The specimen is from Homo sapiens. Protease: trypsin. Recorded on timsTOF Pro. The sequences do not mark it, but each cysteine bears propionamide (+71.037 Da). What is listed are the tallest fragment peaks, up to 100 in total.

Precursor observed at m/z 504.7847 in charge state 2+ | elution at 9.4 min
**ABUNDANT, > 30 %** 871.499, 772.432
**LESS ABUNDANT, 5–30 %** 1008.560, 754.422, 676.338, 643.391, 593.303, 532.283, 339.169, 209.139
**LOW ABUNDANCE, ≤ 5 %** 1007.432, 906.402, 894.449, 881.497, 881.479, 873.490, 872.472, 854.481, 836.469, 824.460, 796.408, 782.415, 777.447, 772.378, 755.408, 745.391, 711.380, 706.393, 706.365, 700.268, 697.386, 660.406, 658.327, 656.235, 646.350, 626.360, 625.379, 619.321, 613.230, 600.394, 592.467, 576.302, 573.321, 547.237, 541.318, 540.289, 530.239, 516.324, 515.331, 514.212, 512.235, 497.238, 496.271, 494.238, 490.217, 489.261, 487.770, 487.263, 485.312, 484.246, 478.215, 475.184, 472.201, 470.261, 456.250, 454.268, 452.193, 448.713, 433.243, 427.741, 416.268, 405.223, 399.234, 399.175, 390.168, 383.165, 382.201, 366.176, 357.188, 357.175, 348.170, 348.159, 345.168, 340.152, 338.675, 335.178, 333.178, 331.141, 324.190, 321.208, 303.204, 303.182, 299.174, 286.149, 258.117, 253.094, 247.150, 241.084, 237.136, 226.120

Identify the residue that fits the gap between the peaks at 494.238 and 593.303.
The observed gap, 99.065, agrees with the residue mass of valine (V), 99.068.

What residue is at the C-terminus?
Arginine, R.

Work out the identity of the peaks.
303.182 -> y2 +QR; 416.268 -> y3 +L; 515.331 -> y4 +V; 643.391 -> y5 +Q; 772.432 -> y6 +E; 871.499 -> y7 +V; 237.136 -> b2 +HV; 366.176 -> b3 +E; 494.238 -> b4 +Q; 593.303 -> b5 +V; 706.393 -> b6 +L; 286.149 -> y2-NH3; 399.234 -> y3-NH3; 626.360 -> y5-NH3; 754.422 -> y6-H2O; 755.408 -> y6-NH3; 854.481 -> y7-NH3; 427.741 -> y7-NH3++; 348.170 -> b3-H2O; 209.139 -> a2; 496.271 -> prec-NH3++; 1008.560 -> prec; 339.169 -> int. VEQ-H2O; 357.175 -> int. VEQ; 456.250 -> int. VEQV; 470.261 -> int. EQVL

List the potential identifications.
HVEQVLQR
ID confidence: almost certain, 99%